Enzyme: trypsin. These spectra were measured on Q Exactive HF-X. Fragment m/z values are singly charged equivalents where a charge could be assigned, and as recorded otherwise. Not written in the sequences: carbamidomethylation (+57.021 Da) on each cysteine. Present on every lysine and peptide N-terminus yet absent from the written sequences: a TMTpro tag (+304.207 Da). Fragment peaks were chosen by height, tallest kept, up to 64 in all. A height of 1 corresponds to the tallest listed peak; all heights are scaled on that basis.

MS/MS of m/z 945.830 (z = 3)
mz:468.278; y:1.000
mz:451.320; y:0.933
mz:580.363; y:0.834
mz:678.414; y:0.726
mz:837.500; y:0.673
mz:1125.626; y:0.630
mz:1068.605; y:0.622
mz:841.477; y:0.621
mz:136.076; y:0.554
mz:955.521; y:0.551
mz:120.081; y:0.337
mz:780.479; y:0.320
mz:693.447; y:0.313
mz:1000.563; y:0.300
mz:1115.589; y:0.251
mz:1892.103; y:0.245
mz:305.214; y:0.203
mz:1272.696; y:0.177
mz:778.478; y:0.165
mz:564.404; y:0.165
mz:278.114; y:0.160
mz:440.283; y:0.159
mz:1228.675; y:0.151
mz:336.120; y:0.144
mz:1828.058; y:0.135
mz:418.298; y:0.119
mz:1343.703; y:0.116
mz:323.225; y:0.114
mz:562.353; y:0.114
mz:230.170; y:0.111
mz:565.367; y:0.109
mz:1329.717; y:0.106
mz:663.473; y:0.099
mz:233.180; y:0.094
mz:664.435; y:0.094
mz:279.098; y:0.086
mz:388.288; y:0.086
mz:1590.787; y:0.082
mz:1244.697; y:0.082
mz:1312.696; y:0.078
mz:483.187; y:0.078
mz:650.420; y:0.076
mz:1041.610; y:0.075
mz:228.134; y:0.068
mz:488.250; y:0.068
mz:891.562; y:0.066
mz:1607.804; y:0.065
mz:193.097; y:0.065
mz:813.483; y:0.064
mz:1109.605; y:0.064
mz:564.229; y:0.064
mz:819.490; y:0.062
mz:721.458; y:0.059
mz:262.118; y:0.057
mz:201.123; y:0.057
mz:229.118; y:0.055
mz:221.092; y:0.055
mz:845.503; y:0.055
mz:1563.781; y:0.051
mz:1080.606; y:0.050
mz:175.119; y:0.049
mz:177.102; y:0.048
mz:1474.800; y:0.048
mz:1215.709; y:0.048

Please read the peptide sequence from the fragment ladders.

The precursor appears at m/z 945.830 with charge 3+; its neutral mass is 2834.468 Da.

Reading the y ions from the C-terminus, with water plus a proton (19.018) as the start:
y1 451.320: +432.302 = K(+304.21)
y2 580.363: +129.043 = E
y3 693.447: +113.084 = L/I
y4 780.479: +87.032 = S
y5 837.500: +57.021 = G
y6 1000.563: +163.063 = Y
y7 1115.589: +115.026 = D
y8 1228.675: +113.086 = L/I
y9 1343.703: +115.028 = D
y11 1563.781: +220.078 = a gap that may be G + Y (this step gives no order)
From the final y ion to the full peptide (MH+): 1271.69 = residues not identified by this step

The b series is read from the N-terminus and starts from a proton (1.007):
b1 468.278: +467.271 = Y with the terminal +304.21
b3 678.414: +210.136 = a gap that may be L/I + P (this step gives no order)
b4 841.477: +163.063 = Y
b5 955.521: +114.044 = N
b6 1068.605: +113.084 = L/I
b7 1125.626: +57.021 = G
b8 1272.696: +147.070 = F
b9 1329.717: +57.021 = G
b11 1607.804: +278.087 = a gap that may be D + Y, or M + M(+15.99) (this step gives no order)

b 1329.717 plus y 1343.703 differs from the neutral mass plus two protons by 163.06 = Y

Sequence with mass gaps: Y{210.136}YNLGFGYDLDYGSLEK. Leu and Ile weigh the same, so both are written L.

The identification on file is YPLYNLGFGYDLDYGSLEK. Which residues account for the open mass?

Gap 210.136 -> PL (210.137)
The whole peptide comes to 2834.466 Da, against 2834.468 measured.

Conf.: very strong
Marked peaks:
mz,ion
468.28,b1+
451.32,y1+
580.36,y2+
678.41,b3+
837.50,y5+
1125.63,b7+
1068.61,b6+
841.48,b4+
136.08,immonium Y
955.52,b5+
120.08,immonium F
780.48,y4+
693.45,y3+
1000.56,y6+
1115.59,y7+
305.21,whole tag
1272.70,b8+
278.11,internal YN
440.28,a1+
1228.68,y8+
336.12,internal GYD
1343.70,y9+
562.35,y2-H2O+
1329.72,b9+
279.10,internal YD
1590.79,b11-NH3+
1244.70,a8+
1312.70,b9-NH3+
483.19,internal FGYD
650.42,a3+
228.13,internal NL
488.25,internal PLYN
1607.80,b11+
193.10,internal GY-CO
813.48,a4+
819.49,y5-H2O+
262.12,internal GFG
201.12,internal SL
229.12,internal DL
221.09,internal GY
1563.78,y11+